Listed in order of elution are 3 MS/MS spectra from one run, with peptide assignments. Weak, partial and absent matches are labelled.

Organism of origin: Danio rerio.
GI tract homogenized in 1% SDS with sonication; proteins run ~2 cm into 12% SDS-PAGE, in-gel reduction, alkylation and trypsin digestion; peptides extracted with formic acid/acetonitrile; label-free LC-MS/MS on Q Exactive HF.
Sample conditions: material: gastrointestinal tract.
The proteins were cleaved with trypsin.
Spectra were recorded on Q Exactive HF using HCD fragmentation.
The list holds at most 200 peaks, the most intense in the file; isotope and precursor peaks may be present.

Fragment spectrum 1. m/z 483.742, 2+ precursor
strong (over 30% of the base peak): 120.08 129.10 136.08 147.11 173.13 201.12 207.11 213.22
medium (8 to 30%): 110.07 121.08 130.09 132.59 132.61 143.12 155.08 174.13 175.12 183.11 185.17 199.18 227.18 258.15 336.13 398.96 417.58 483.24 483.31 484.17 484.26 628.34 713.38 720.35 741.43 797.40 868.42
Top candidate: no peptide assigned

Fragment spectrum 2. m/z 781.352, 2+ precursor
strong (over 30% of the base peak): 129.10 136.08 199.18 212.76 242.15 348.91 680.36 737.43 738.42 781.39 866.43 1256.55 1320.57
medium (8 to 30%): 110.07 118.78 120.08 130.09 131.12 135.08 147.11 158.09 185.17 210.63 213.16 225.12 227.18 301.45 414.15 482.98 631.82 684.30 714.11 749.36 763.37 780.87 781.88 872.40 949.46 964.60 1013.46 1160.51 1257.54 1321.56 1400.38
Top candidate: IQC(cam)FM(ox)ADTGEFVK
Confidence in the match: 90%
Molecular formula: C68H104N16O22S2
Calculated mass: 1560.6953 Da
Taxon: Danio rerio
Stretches of unproven order: I1-Q2, A6-D7, T8-V12
Explained peaks: y1 147.11; y6 680.36; y8 866.43; y9 1013.46; y10 1160.51; y11 1320.57; b2 242.15; y1-H2O 129.10; y1-NH3 130.09; y9-CH4SO 949.46; b2-NH3 225.12; precursor-CH4SO²⁺ 749.36; imm. F 120.08; y11 isotope 1321.56

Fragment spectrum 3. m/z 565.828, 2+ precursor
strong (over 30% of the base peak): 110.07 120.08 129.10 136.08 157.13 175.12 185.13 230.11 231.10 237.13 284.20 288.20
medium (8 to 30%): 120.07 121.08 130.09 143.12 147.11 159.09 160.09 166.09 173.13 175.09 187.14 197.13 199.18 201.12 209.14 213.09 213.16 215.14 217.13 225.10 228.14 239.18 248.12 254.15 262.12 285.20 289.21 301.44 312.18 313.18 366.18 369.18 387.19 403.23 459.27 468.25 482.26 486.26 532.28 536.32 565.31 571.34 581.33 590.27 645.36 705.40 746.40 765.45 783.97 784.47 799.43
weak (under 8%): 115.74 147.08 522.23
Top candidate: unidentified